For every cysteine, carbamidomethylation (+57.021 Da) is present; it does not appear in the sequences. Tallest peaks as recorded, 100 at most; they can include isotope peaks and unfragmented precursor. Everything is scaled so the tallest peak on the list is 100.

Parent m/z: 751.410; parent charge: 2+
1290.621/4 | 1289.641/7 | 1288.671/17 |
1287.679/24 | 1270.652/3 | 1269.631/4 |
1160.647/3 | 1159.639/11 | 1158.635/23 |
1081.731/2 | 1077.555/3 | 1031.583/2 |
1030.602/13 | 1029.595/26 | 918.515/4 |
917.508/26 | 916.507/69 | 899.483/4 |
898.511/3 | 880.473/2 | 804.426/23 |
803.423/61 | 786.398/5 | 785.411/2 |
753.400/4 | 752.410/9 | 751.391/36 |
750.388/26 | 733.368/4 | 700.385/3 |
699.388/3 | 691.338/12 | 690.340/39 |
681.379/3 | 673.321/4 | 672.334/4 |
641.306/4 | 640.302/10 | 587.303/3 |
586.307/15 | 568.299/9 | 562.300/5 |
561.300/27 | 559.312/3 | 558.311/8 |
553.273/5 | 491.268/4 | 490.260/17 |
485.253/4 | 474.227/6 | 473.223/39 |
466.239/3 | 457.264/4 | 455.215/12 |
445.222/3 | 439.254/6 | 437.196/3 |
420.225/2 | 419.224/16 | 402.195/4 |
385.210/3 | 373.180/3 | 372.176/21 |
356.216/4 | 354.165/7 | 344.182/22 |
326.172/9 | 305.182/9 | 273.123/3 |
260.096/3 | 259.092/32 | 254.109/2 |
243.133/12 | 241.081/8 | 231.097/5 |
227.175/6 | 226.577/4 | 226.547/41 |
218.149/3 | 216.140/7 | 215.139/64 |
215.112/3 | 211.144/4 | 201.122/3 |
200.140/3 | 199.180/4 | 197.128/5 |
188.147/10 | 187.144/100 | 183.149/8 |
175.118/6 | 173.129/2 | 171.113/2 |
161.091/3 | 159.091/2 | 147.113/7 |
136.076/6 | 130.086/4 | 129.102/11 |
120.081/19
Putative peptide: TLEEIILEAANSAK (prob. 99%)
Elemental formula: C65H112N16O24
Intensity explained: 76%
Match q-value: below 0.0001
Species: Fervidobacterium pennivorans
Precursor neutral mass: 1500.805 Da
Peak annotations: y1 at 147.113, y2 at 218.149, y3 at 305.182, y4 at 419.224, y5 at 490.260, y6 at 561.300, y7 at 690.340, y8 at 803.423, y9 at 916.507, y10 at 1029.595, y11 at 1158.635, y12 at 1287.679, b2 at 215.139, b3 at 344.182, b4 at 473.223, b5 at 586.307, b6 at 699.388, y1-H2O at 129.102, y1-NH3 at 130.086, y2-H2O at 200.140, y2-NH3 at 201.122, y4-NH3 at 402.195, y7-H2O at 672.334, y8-H2O at 785.411, y8-NH3 at 786.398, y9-NH3 at 899.483, y12-NH3 at 1270.652, b2-H2O at 197.128, b3-H2O at 326.172, b4-H2O at 455.215, b5-H2O at 568.299, b6-H2O at 681.379, a2 at 187.144, a5 at 558.311, internal-II-CO at 199.180, internal-II at 227.175, internal-EE-CO at 231.097, internal-EE-H2O at 241.081, internal-LE at 243.133, internal-EE at 259.092, internal-LEE-H2O at 354.165, internal-EII at 356.216, internal-LEE at 372.176, internal-LEAA at 385.210, a2 M+1 at 188.147, b2 M+1 at 216.140, internal-EE M+1 at 260.096, internal-LEE M+1 at 373.180, y4 M+1 at 420.225, b4 M+1 at 474.227, y5 M+1 at 491.268, a5 M+1 at 559.312, y6 M+1 at 562.300, y7 M+1 at 691.338, y8 M+1 at 804.426, y9 M+1 at 917.508, y9 M+2 at 918.515, y10 M+1 at 1030.602, y11 M+1 at 1159.639, y11 M+2 at 1160.647

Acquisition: The sample originates from Fervidobacterium pennivorans DSM 9078. Recorded for this sample: strain: DSM 9078; genome: CP003260. Enzymatic digestion was performed using trypsin. Acquisition instrument: Orbitrap Exploris 480.